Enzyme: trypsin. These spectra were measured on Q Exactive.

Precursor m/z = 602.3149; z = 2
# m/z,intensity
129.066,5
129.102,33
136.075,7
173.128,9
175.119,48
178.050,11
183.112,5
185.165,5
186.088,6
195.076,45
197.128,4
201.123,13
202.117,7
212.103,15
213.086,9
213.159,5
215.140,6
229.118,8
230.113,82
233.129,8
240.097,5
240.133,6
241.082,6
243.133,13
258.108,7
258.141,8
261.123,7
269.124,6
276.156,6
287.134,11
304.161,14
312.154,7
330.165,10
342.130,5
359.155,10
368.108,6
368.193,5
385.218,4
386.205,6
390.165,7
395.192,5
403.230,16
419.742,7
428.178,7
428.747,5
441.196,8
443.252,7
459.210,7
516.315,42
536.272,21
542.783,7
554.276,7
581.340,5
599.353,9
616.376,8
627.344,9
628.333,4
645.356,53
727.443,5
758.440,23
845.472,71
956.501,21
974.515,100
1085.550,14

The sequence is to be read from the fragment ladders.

Given a precursor m/z of 602.3149 and a charge of 2+, the neutral mass equals 1202.615 Da.

The y ladder begins at 19.018 (water plus a proton) and is read from the C-terminus:
y1 175.119: +156.101 = R
y2 304.161: +129.042 = E
y3 403.230: +99.069 = V
y4 516.315: +113.085 = L/I
y5 645.356: +129.041 = E
y6 758.440: +113.084 = L/I
y7 845.472: +87.032 = S
y8 974.515: +129.043 = E
Final y -> MH+: 229.11 = a mass that would fit Q + T

b-ion series, N-terminus onward, starting at 1.007 (a proton):
b2 230.113: +229.106 = a mass that would fit Q + T
b3 359.155: +129.042 = E

Putting the steps together: <229.106>ESLELVER. This is not a full sequence. I and L are not distinguished.

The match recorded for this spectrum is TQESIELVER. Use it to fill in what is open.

229.106 Da is TQ, whose residues add up to 229.106.
Whole peptide: calculated 1202.614 Da, measured 1202.615.

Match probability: 99%
Ions assigned:
  173.128 int. SI-CO
  175.119 y1
  183.112 int. SI-H2O
  185.165 int. LV-CO
  201.123 int. SI
  202.117 a2
  212.103 b2-H2O
  213.086 b2-NH3
  213.159 int. LV
  215.140 int. IE-CO
  229.118 int. VE
  230.113 b2
  240.097 int. QE-H2O
  243.133 int. IE
  258.108 int. QE
  287.134 y2-NH3
  304.161 y2
  312.154 int. ESI-H2O
  330.165 int. ESI
  342.130 b3-NH3
  359.155 b3
  385.218 y3-H2O
  386.205 y3-NH3
  403.230 y3
  428.178 b4-H2O
  443.252 int. SIEL
  459.210 int. ESIE
  516.315 y4
  542.783 y9-H2O++
  627.344 y5-H2O
  628.333 y5-NH3
  645.356 y5
  758.440 y6
  845.472 y7
  956.501 y8-H2O
  974.515 y8
  1085.550 y9-NH3